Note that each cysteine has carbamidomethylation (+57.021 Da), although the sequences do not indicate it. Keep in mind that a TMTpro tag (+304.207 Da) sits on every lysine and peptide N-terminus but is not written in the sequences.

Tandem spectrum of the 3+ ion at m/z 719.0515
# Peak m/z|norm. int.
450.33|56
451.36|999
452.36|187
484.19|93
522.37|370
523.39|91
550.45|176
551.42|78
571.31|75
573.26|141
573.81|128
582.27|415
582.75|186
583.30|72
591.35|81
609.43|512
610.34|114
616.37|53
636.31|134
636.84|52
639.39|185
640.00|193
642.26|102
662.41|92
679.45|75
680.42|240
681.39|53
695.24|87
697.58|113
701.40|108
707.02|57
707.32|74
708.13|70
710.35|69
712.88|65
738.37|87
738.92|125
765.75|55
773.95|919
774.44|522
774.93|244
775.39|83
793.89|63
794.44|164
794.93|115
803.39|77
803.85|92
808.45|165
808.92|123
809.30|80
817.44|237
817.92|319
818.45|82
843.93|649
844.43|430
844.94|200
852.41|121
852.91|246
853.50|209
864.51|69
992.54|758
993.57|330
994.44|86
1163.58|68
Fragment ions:
y1+: 451.36
y2+: 522.37
y3+: 609.43
y4+: 680.42
y8+: 1163.58
y8++: 582.27
b5+: 864.51
b6+: 992.54
b10++: 738.37
b11++: 773.95
b12++: 817.44
b13++: 852.91
y3-H2O+: 591.35
y4-H2O+: 662.41
b13-H2O++: 843.93
a3+: 636.31
y5+ or b12-H2O++: 808.45
y1+ isotope: 452.36
y2+ isotope: 523.39
y3+ isotope: 610.34
y4+ isotope: 681.39
b6+ isotope: 993.57
Proposed peptide: TEESLQPEEQASAK, probability 99%
Modified residues: only the fixed ones
Chemical formula: C79[13C]14H153N19[15N]4O34
Precursor mass error: +1.2 ppm
Share of listed intensity explained: 55%
Backbone bonds with an ion: 6 of 13
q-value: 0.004
Species: Macaca mulatta
Observed mass: 2154.133 Da

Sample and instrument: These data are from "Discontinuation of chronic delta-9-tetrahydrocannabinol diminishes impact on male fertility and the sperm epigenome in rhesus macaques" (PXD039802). The biological material was derived from Macaca mulatta. The sample: run type: fraction series; material: seminal fluid; mixed conditions: pre-THC, moderate THC, heavy THC and post-discontinuation samples plus pooled reference. Enzyme: trypsin. MS/MS acquired on Orbitrap Fusion. MS2 resolution: low (0.5 m/z tolerance).